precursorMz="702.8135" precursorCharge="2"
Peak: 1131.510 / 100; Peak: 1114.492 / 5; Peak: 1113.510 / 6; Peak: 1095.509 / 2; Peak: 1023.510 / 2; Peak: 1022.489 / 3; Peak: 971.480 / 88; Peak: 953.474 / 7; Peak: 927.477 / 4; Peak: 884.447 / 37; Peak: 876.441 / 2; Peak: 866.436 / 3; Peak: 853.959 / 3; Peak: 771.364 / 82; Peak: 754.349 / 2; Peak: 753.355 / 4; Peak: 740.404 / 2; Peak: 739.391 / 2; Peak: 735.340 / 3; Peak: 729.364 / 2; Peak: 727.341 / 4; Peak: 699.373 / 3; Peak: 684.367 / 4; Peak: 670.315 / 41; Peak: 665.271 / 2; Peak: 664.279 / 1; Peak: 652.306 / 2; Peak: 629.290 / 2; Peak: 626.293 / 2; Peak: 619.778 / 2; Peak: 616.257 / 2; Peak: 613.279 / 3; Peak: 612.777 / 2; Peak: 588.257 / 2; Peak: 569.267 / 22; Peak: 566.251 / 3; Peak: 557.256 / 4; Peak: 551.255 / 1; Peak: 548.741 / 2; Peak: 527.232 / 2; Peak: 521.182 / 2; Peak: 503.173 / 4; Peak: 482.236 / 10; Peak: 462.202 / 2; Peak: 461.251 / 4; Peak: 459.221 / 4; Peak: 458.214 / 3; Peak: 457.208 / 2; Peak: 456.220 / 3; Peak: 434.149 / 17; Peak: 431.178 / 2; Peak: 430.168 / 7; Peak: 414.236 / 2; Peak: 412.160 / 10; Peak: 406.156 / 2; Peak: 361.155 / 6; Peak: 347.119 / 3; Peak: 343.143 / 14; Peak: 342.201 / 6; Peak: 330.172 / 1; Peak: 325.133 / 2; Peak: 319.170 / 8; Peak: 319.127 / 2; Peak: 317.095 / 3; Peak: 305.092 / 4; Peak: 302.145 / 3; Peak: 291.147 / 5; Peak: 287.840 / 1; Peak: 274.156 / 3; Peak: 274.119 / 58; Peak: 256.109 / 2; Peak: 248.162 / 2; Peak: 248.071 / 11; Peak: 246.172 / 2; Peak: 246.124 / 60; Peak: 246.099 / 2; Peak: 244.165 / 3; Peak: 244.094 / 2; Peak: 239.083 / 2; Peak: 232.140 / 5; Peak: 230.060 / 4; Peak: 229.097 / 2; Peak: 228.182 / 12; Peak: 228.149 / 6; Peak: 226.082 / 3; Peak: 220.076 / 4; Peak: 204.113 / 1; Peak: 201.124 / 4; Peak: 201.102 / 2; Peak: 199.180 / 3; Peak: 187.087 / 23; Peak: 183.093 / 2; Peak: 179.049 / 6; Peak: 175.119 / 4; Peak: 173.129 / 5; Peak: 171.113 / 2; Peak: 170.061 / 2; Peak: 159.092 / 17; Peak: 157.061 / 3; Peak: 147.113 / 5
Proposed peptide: SWC(cam)SLTTSYSGR, probability 99%
Modified residues: carbamidomethylation on C3 | Elemental formula: C59H89N17O21S | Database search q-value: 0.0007 | Precursor neutral mass: 1403.612 Da | Termini: one end was not made by the enzyme
Annotation:
175.119	y1
232.140	y2
319.170	y3
482.236	y4
569.267	y5
670.315	y6
771.364	y7
884.447	y8
971.480	y9
1131.510	y10
274.119	b2
434.149	b3
521.182	b4
302.145	y3-NH3
551.255	y5-H2O
652.306	y6-H2O
753.355	y7-H2O
866.436	y8-H2O
953.474	y9-H2O
1113.510	y10-H2O
1114.492	y10-NH3
557.256	y10-H2O^2+
256.109	b2-H2O
503.173	b4-H2O
616.257	b5-H2O
246.124	a2
406.156	a3
173.129	internal-SL-CO
201.124	internal-SL
220.076	internal-C(cam)S-CO
230.060	internal-C(cam)S-H2O
248.071	internal-C(cam)S
343.143	internal-C(cam)SL-H2O
347.119	internal-WC(cam)
361.155	internal-C(cam)SL
462.202	internal-C(cam)SLT
159.092	imm. W

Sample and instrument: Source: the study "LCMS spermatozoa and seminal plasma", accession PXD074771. This sample is of Equus caballus origin. Experimental condition: material: spermatozoa (semen pellet). Protease for the digest: trypsin. The instrument in this experiment was Q Exactive HF; ions were fragmented by HCD.